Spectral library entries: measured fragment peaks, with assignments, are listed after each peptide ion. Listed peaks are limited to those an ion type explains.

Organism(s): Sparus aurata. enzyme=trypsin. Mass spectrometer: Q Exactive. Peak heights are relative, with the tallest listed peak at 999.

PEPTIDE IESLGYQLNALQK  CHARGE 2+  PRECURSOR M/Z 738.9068
102.055 286 immonium E
129.102 442 y_1-H2O
130.086 231 y_1-NH3
136.075 575 immonium Y
147.112 367 y_1
171.112 193 int. LG
173.128 377 int. SL-CO
183.112 264 int. SL-H2O
201.122 999 int. SL
215.138 719 a_2
243.133 751 b_2
258.144 384 y_2-NH3
275.170 195 y_2
312.154 407 b_3-H2O
330.164 461 b_3
573.334 252 y_5
686.416 294 y_6
814.475 268 y_7
977.539 212 y_8
1034.558 778 y_9
1234.676 343 y_11
Confidence: high

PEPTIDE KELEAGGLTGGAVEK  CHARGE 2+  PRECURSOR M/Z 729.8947
101.107 93 a_1
102.055 84 immonium E
129.102 999 y_1-H2O
130.086 138 y_1-NH3
147.112 304 y_1
215.138 87 int. LT
240.133 415 b_2-H2O
243.133 76 int. EL
258.144 372 b_2
276.154 219 y_2
300.154 133 int. AVE
353.216 88 b_3-H2O
371.227 136 b_3
375.223 126 y_3
500.270 114 b_4
503.279 80 y_5
560.301 144 y_6
571.306 88 b_5
661.349 177 y_7
720.887 80 precursor-H2O++
721.386 98 precursor-H2O++ isotope
831.453 99 y_9
888.474 378 y_10
959.511 432 y_11
1084.557 159 b_12
1088.554 228 y_12
1183.628 118 b_13
1201.639 229 y_13
1312.668 86 b_14
1330.681 124 y_14
Confidence: high